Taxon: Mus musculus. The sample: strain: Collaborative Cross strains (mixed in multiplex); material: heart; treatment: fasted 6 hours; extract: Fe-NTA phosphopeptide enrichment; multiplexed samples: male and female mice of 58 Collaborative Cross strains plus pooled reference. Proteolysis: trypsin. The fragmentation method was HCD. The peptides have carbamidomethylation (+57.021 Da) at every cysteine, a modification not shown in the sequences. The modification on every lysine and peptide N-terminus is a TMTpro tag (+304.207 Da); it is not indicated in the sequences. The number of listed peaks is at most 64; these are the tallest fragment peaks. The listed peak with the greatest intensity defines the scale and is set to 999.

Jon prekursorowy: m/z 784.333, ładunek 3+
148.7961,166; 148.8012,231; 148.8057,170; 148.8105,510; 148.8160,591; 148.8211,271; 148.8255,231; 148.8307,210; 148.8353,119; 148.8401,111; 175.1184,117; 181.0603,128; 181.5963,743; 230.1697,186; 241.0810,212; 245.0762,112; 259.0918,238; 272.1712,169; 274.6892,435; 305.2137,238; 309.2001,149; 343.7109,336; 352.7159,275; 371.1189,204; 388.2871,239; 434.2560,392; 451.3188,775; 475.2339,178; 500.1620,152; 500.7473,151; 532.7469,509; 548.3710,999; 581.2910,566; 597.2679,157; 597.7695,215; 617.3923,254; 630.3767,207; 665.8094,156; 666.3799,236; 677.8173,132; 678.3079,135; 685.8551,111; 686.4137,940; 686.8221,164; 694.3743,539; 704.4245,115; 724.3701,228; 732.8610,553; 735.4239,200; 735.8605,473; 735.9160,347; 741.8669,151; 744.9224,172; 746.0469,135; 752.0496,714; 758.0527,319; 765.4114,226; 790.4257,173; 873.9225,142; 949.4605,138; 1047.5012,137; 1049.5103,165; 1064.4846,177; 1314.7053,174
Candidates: {"EM(ox)LAS(ph)DDEEESS(ph)PK": "near certain"}
Mods: oxidation on M2, phosphorylation on S5 and phosphorylation on S12; Molecular formula: C78[13C]14H151N17[15N]4O43P2S; Theoretical neutral mass: 2349.9822 Da; Matched intensity: 32%
Fragment assignments: y2^2 = 274.6892, cleaved tag = 305.2137, y3-H3PO4^2 = 309.2001, y4-H3PO4^2 = 352.7159, b1 = 434.2560, y1 = 451.3188, y2 = 548.3710, b2 = 581.2910, y3-H3PO4 = 617.3923, b3-CH4SO = 630.3767, a3 = 666.3799, b3 = 694.3743, y4-H3PO4 = 704.4245, b4 = 765.4114, b6-H3PO4 = 949.4605, b7-H3PO4 = 1064.4846